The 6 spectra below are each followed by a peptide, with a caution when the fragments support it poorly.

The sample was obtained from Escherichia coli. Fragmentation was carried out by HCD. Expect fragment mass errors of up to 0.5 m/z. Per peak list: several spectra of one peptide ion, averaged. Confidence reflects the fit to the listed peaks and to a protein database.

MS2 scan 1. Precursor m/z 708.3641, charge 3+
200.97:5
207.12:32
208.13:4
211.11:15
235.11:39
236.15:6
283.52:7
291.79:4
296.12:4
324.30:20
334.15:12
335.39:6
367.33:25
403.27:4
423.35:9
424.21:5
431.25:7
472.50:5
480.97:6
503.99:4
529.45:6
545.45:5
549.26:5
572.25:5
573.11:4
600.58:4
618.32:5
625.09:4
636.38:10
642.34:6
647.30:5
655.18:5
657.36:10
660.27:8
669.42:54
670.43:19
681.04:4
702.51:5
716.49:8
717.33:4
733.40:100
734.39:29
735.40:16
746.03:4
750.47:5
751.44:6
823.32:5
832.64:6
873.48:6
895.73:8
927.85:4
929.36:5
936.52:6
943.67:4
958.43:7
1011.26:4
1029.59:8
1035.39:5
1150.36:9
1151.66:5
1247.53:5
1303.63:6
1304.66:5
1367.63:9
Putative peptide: SFVPLIVGFGC(cam)NVPSVM(ox)GAR [0.90]
Peak identities:
200.97:5 "?"
207.12:32 "a2"
208.13:4 "?"
211.11:15 "?"
235.11:39 "b2"
236.15:6 "?"
283.52:7 "?"
291.79:4 "?"
296.12:4 "?"
324.30:20 "?"
334.15:12 "b3"
335.39:6 "?"
367.33:25 "y7++"
403.27:4 "a4"
423.35:9 "?"
424.21:5 "?"
431.25:7 "b4"
472.50:5 "?"
480.97:6 "?"
503.99:4 "?"
529.45:6 "?"
545.45:5 "?"
549.26:5 "y5"
572.25:5 "?"
573.11:4 "?"
600.58:4 "?"
618.32:5 "y6-H2O"
625.09:4 "?"
636.38:10 "y6"
642.34:6 "?"
647.30:5 "?"
655.18:5 "?"
657.36:10 "b6"
660.27:8 "?"
669.42:54 "?"
670.43:19 "?"
681.04:4 "?"
702.51:5 "?"
716.49:8 "?"
717.33:4 "?"
733.40:100 "y7"
734.39:29 "y7 M+1"
735.40:16 "?"
746.03:4 "?"
750.47:5 "?"
751.44:6 "?"
823.32:5 "?"
832.64:6 "?"
873.48:6 "?"
895.73:8 "y17++"
927.85:4 "?"
929.36:5 "?"
936.52:6 "?"
943.67:4 "?"
958.43:7 "?"
1011.26:4 "?"
1029.59:8 "?"
1035.39:5 "?"
1150.36:9 "?"
1151.66:5 "?"
1247.53:5 "?"
1303.63:6 "?"
1304.66:5 "?"
1367.63:9 "y13"

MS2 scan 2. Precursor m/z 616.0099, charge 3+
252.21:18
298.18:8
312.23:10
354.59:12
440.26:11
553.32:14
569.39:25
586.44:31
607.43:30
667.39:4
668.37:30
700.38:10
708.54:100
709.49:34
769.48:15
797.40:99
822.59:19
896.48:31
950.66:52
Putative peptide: VPDIGADEVEITEIL(+6)VK [0.90]
Peak identities:
252.21:18 "?"
298.18:8 "?"
312.23:10 "b3"
354.59:12 "?"
440.26:11 "?"
553.32:14 "b6"
569.39:25 "?"
586.44:31 "?"
607.43:30 "y5"
667.39:4 "?"
668.37:30 "b7"
700.38:10 "?"
708.54:100 "y6"
709.49:34 "y6 M+1"
769.48:15 "?"
797.40:99 "b8"
822.59:19 "?"
896.48:31 "b9"
950.66:52 "y8"

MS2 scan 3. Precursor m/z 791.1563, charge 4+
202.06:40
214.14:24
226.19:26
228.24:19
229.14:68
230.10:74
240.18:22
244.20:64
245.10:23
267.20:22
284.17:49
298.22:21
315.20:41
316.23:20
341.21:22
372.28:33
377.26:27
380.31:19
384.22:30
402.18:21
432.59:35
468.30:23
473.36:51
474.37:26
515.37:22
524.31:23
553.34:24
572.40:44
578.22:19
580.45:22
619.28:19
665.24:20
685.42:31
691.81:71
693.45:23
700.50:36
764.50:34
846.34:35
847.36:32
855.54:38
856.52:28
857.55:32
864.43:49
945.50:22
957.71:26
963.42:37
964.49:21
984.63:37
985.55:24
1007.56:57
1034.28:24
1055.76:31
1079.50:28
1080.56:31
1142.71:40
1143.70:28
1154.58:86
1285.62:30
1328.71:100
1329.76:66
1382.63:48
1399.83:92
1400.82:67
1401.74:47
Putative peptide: TQFM(ox)GPEGVAN(deam)VSLSNIAGESAEGLLVTKPK [0.70]; TQFM(ox)GPEGVANVSLSN(deam)IAGESAEGLLVTKPK [0.30]
Peak identities, taking the likeliest candidate:
202.06:40 "a2"
214.14:24 "?"
226.19:26 "y2-H2O"
228.24:19 "?"
229.14:68 "?"
230.10:74 "b2"
240.18:22 "?"
244.20:64 "y2"
245.10:23 "?"
267.20:22 "?"
284.17:49 "?"
298.22:21 "?"
315.20:41 "?"
316.23:20 "?"
341.21:22 "?"
372.28:33 "y3"
377.26:27 "b3"
380.31:19 "?"
384.22:30 "?"
402.18:21 "?"
432.59:35 "?"
468.30:23 "?"
473.36:51 "y4"
474.37:26 "?"
515.37:22 "?"
524.31:23 "b4"
553.34:24 "a5"
572.40:44 "y5"
578.22:19 "?"
580.45:22 "?"
619.28:19 "?"
665.24:20 "?"
685.42:31 "y6"
691.81:71 "?"
693.45:23 "?"
700.50:36 "y14++"
764.50:34 "?"
846.34:35 "b8-H2O"
847.36:32 "?"
855.54:38 "y8"
856.52:28 "?"
857.55:32 "y17++"
864.43:49 "b8"
945.50:22 "b9-H2O"
957.71:26 "y19++"
963.42:37 "b9"
964.49:21 "b9 M+1"
984.63:37 "y9"
985.55:24 "y9 M+1"
1007.56:57 "y20++"
1034.28:24 "?"
1055.76:31 "y10"
1079.50:28 "?"
1080.56:31 "b22-H2O++"
1142.71:40 "y11"
1143.70:28 "y11 M+1"
1154.58:86 "?"
1285.62:30 "?"
1328.71:100 "y13"
1329.76:66 "y13 M+1"
1382.63:48 "?"
1399.83:92 "y14"
1400.82:67 "y14 M+1"
1401.74:47 "?"

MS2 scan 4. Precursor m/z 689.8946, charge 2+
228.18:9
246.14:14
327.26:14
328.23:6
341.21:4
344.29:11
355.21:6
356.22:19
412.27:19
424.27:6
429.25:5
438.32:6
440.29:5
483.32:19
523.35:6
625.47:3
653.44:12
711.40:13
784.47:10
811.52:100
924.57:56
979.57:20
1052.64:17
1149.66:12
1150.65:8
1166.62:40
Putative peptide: VINQLTGGL(+6)AGMAK [0.90]
Peak identities:
228.18:9 "?"
246.14:14 "?"
327.26:14 "b3"
328.23:6 "?"
341.21:4 "?"
344.29:11 "?"
355.21:6 "?"
356.22:19 "?"
412.27:19 "?"
424.27:6 "?"
429.25:5 "?"
438.32:6 "b4-NH3"
440.29:5 "?"
483.32:19 "?"
523.35:6 "?"
625.47:3 "?"
653.44:12 "y7"
711.40:13 "?"
784.47:10 "?"
811.52:100 "y9"
924.57:56 "y10"
979.57:20 "?"
1052.64:17 "y11"
1149.66:12 "y12-NH3"
1150.65:8 "y12-NH3 M+1"
1166.62:40 "y12"

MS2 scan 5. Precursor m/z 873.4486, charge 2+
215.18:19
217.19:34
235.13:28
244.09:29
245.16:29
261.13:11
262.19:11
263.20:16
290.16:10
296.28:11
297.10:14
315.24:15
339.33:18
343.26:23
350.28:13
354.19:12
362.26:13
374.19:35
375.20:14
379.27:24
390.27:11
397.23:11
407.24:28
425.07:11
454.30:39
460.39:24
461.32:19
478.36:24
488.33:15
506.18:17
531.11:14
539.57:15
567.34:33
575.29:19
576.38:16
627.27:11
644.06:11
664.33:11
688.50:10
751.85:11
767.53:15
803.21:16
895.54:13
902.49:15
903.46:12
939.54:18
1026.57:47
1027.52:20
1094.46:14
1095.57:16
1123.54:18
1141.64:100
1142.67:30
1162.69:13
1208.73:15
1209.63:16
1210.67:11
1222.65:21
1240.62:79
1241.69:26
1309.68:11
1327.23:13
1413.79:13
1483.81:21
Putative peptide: VYSGVVN(deam)SGDTVL(+6)N(deam)SVK [0.99]
Peak identities:
215.18:19 "?"
217.19:34 "?"
235.13:28 "a2"
244.09:29 "?"
245.16:29 "b2-H2O"
261.13:11 "?"
262.19:11 "?"
263.20:16 "b2"
290.16:10 "?"
296.28:11 "?"
297.10:14 "?"
315.24:15 "y3-H2O"
339.33:18 "?"
343.26:23 "?"
350.28:13 "b3"
354.19:12 "?"
362.26:13 "?"
374.19:35 "?"
375.20:14 "?"
379.27:24 "a4"
390.27:11 "?"
397.23:11 "?"
407.24:28 "b4"
425.07:11 "?"
454.30:39 "?"
460.39:24 "?"
461.32:19 "?"
478.36:24 "a5"
488.33:15 "b5-H2O"
506.18:17 "b5"
531.11:14 "?"
539.57:15 "?"
567.34:33 "y5"
575.29:19 "?"
576.38:16 "?"
627.27:11 "?"
644.06:11 "?"
664.33:11 "?"
688.50:10 "?"
751.85:11 "?"
767.53:15 "y7"
803.21:16 "?"
895.54:13 "?"
902.49:15 "?"
903.46:12 "?"
939.54:18 "y9"
1026.57:47 "y10"
1027.52:20 "y10 M+1"
1094.46:14 "?"
1095.57:16 "?"
1123.54:18 "y11-H2O"
1141.64:100 "y11"
1142.67:30 "y11 M+1"
1162.69:13 "?"
1208.73:15 "?"
1209.63:16 "?"
1210.67:11 "?"
1222.65:21 "y12-H2O"
1240.62:79 "y12"
1241.69:26 "y12 M+1"
1309.68:11 "?"
1327.23:13 "?"
1413.79:13 "b14"
1483.81:21 "y15"

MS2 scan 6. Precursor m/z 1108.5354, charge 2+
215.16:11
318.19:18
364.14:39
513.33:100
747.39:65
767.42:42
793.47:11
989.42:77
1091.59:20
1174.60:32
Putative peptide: TSYSEFLSQLANQYASC(cam)L(+6)K [0.60]
Peak identities:
215.16:11 "?"
318.19:18 "?"
364.14:39 "?"
513.33:100 "y4"
747.39:65 "y6"
767.42:42 "?"
793.47:11 "?"
989.42:77 "y8"
1091.59:20 "?"
1174.60:32 "?"